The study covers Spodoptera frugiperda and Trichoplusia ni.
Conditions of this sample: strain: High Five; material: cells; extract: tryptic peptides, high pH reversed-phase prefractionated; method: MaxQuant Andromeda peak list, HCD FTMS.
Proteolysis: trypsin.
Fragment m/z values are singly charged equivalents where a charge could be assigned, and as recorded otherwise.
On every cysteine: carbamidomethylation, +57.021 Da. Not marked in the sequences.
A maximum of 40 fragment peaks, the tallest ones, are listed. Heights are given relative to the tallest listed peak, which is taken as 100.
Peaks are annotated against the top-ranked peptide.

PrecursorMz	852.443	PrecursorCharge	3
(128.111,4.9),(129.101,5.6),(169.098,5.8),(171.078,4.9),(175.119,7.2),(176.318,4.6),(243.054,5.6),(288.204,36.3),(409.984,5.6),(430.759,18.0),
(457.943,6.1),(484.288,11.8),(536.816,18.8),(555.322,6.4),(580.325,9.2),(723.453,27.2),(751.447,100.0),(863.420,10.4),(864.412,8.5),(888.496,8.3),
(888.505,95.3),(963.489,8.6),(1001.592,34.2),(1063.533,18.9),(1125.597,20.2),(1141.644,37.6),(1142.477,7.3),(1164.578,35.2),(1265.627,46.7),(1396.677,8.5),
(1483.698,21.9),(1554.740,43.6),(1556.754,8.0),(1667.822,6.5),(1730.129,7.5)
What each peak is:
175.119  y1
288.204  y2
863.420  y7
1063.533  y9
1164.578  y10
1265.627  y11
1396.677  y12
1483.698  y13
1554.740  y14
1667.822  y15
484.288  b4
555.322  b5
751.447  b7
888.505  b8
1001.592  b9
536.816  b10^2+
580.325  b11^2+
1141.644  b11-H2O
723.453  a7
169.098  int(AP)
Peptide candidates:
1) RVLDAPVHLASMTTTVTETEDLR (99%)
Molecular formula: C108H183N31O38S
Bonds covered: 13 of 22
Protein match: ATP-binding cassette sub-family F member 3 (LOC113504503, A0A7E5WR56)
Protein's organism: Trichoplusia ni
Measured neutral mass: 2554.307 Da
Residues the ladder does not order: R1-D4, P6-V7, T15-V16, T17-D21